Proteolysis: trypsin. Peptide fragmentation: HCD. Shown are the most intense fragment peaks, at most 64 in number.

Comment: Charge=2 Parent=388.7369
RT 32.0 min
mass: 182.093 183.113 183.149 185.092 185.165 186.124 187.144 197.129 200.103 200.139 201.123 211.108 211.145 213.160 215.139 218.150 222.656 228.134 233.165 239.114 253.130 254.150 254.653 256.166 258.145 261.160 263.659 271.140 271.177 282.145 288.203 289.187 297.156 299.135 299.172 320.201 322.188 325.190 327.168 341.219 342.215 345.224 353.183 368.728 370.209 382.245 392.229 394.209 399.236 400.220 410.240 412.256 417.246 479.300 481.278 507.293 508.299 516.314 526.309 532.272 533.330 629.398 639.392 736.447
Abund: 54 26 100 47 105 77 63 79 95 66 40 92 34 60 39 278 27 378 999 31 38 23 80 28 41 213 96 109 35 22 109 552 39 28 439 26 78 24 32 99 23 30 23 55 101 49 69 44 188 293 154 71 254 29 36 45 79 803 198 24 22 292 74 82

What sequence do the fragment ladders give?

The precursor, m/z 388.7369 with charge state 2+, has neutral mass 775.459 Da.

y ladder, read from the C-terminal end, beginning with water plus a proton (19.018):
y2 218.150: +199.132 = a gap, perhaps A + K
y3 289.187: +71.037 = A
y4 417.246: +128.059 = Q
y5 516.314: +99.068 = V
y6 629.398: +113.084 = L/I
The gap from the last y ion to the whole peptide (MH+) is 147.07, which corresponds to F

Reading, N- to C-terminus: FLVQA[199.132] (unresolved stretches are given as masses). I and L are not distinguished.

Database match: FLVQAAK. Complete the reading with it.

AK weighs 199.132, for the gap of 199.132.
The whole peptide comes to 775.459 Da, against 775.459 measured.

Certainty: 99%
Labelled peaks: {"185.165": "LV-CO internal", "200.103": "QA internal", "200.139": "y2-H2O", "201.123": "y2-NH3", "213.160": "LV internal", "218.150": "y2", "228.134": "VQ internal", "233.165": "a2", "261.160": "b2", "271.140": "QAA internal", "271.177": "y3-H2O", "289.187": "y3", "299.172": "VQA internal", "341.219": "LVQ internal", "342.215": "b3-H2O", "370.209": "VQAA internal", "399.236": "y4-H2O", "400.220": "y4-NH3", "412.256": "LVQA internal", "417.246": "y4", "516.314": "y5", "629.398": "y6"}